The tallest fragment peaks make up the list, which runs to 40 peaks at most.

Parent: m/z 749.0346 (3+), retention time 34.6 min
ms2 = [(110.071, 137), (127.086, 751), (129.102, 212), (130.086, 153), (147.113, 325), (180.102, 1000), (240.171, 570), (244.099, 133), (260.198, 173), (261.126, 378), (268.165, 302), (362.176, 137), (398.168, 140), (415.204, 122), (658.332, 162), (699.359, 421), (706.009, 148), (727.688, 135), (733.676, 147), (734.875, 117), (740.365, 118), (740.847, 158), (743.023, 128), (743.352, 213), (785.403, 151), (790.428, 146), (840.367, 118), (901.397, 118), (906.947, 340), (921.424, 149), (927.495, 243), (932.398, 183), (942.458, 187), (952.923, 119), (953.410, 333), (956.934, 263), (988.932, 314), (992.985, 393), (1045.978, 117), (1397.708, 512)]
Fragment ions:
- 147.11: y1
- 790.43: y7
- 927.50: y8
- 1397.71: y12
- 699.36: y12²⁺
- 734.88: y13²⁺
- 785.40: y14²⁺
- 906.95: y17²⁺
- 942.46: y18²⁺
- 992.99: y19²⁺
- 261.13: b2
- 362.18: b3
- 129.10: y1-H2O
- 130.09: y1-NH3
- 415.20: b4-H2O
- 743.02: prec-H2O³⁺
- 743.35: prec-NH3³⁺
- 110.07: immonium H
Best hit: LM[Oxidation]TAGGETAPMEIHLQSDTVK
Conf.: strong, 90%
Mods: oxidation on M2
Error: +2.4 ppm
Bond coverage: 9 of 20
Order taken from the database: L1-M2, G5-E7, P10-I13, L15-V20

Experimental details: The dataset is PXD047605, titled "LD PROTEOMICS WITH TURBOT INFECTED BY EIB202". In terms of species, the sample is from Scophthalmus maximus. Conditions of this sample: material: liver lipid droplets; time: 48 hours post-injection; treatment: PBS injection (control). Proteolysis was carried out with trypsin. Instrument used: Q Exactive HF. Fragmentation used: HCD.